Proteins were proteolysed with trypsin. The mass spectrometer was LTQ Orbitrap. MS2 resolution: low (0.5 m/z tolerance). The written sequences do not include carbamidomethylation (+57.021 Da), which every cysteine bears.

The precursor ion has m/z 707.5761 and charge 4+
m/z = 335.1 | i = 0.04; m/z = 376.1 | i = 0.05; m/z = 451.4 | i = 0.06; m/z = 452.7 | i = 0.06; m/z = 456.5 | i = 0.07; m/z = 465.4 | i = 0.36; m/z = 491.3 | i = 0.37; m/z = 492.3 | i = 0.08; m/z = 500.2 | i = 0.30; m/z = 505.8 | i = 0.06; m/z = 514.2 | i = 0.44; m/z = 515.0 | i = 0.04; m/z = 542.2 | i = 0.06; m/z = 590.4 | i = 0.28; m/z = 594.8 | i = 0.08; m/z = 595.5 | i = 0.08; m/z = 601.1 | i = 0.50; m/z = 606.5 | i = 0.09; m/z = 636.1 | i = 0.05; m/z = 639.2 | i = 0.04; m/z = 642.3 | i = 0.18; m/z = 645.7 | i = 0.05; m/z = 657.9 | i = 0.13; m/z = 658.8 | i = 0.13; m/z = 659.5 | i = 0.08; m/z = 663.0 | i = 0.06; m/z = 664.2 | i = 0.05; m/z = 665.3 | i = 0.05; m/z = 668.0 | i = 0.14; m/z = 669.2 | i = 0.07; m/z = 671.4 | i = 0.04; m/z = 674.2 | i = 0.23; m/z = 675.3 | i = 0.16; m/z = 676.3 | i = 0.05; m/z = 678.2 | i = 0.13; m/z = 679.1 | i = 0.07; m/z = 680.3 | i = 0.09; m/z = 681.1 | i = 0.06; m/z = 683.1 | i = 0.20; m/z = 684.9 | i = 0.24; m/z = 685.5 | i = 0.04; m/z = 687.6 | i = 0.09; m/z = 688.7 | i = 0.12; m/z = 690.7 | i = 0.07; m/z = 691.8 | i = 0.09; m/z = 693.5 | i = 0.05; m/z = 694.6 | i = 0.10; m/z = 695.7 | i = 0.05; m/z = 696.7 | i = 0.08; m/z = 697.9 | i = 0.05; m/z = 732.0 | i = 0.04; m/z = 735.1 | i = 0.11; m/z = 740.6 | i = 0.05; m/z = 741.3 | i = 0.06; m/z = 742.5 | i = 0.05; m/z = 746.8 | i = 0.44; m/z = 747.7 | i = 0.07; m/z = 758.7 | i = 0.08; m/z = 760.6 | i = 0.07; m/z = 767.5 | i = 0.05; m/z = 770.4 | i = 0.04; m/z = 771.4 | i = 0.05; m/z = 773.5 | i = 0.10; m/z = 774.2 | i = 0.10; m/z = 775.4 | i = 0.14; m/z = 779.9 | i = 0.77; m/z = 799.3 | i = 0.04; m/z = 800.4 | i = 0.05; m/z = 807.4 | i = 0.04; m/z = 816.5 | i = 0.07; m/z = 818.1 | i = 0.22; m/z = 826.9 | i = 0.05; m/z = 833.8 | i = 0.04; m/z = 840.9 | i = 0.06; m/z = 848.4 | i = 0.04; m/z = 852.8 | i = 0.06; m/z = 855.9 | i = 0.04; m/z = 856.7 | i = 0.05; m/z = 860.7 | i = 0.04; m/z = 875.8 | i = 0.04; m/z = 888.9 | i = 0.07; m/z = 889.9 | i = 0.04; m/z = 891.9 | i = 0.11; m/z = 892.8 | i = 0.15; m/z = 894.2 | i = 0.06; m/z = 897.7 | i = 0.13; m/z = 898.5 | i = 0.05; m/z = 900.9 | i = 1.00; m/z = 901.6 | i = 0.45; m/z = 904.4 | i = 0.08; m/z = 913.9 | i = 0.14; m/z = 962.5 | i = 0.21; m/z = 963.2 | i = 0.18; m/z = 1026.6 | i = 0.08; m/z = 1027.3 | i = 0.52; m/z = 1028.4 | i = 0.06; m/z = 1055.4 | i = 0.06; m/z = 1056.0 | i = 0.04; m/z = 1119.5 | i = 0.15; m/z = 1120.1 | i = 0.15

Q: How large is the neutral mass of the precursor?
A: It comes to 2826.275 Da, via (m/z − 1.00728) × 4.

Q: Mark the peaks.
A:
| m/z | ion |
|---|---|
| 376.1 | y4 |
| 465.4 | b9-H3PO4++ |
| 491.3 | y5 |
| 492.3 | y5 13C |
| 514.2 | b9++ or b10-H3PO4++ |
| 590.4 | y6 |
| 601.1 | y17+++ |
| 642.3 | b17+++ |
| 683.1 | p-H3PO4++++ |
| 746.8 | b20+++ |
| 775.4 | y8 |
| 779.9 | b21+++ |
| 800.4 | b7 |
| 818.1 | b22+++ |
| 900.9 | y17++ |
| 904.4 | y9 |
| 962.5 | b17++ |
| 1027.3 | b9 or b18++ |
| 1119.5 | b20++ |

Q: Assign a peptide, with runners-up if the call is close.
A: NKFGS(ph)ADNIPNLKDSLEEGQVDDGGK
How sure: 99%

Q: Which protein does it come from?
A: Transmembrane and coiled-coil domains protein 1 (Tmcc1, Q69ZZ6), residues 374 to 399.

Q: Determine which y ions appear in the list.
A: y4, y5, y6, y8, y9 and y17.

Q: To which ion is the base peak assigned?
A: m/z 900.9 is identified as y17++, representing the last 17 residues (PNLKDSLEEGQVDDGGK), charge 2+.

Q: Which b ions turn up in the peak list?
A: b7, b17, b20, b21 and b22.